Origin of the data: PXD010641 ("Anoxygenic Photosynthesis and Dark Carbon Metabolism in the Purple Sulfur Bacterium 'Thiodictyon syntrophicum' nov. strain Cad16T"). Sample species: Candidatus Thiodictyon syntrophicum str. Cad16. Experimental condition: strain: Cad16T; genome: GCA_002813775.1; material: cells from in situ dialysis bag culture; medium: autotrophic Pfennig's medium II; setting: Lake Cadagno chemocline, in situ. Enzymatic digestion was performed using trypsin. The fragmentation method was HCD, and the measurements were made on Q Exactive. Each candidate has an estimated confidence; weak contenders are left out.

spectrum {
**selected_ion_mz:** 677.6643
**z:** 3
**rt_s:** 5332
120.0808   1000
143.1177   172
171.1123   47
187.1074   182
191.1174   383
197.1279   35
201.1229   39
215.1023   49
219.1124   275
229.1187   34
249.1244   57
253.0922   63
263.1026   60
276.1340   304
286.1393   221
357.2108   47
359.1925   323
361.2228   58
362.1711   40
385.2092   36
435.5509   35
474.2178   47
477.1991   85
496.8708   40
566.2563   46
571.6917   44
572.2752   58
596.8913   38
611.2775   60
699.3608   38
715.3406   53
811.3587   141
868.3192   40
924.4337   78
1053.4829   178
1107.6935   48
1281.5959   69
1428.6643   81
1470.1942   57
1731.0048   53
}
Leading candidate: FAGIDVFDIELAEHDPDK
Confidence: very strong, 99%
Calculated monoisotopic mass: 2029.9633 Da | Cleavages seen: 10 of 17 | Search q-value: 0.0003 | Protein: NADP-dependent malic enzyme (THSYN_19390, A0A2K8UBD7) | Position in protein: 108-125 | Neutral mass: 2029.971 Da | Order not shown by the fragments: F1-A2, I4-V6, D8-I9, A12-E13, P16-K18
Peak labels:
120.0808 Imm-F
143.1177 int GI-CO
171.1123 int GI
187.1074 int DV-CO
191.1174 a2
201.1229 int ID-CO
215.1023 int DV
219.1124 b2
229.1187 int ID
253.0922 int HD
263.1026 int FD
276.1340 b3
286.1393 int GID
359.1925 y3
362.1711 int DVF
385.2092 int GIDV
474.2178 y4
477.1991 int DVFD
611.2775 y5
811.3587 y7
924.4337 y8
1053.4829 y9
1281.5959 y11
1428.6643 y12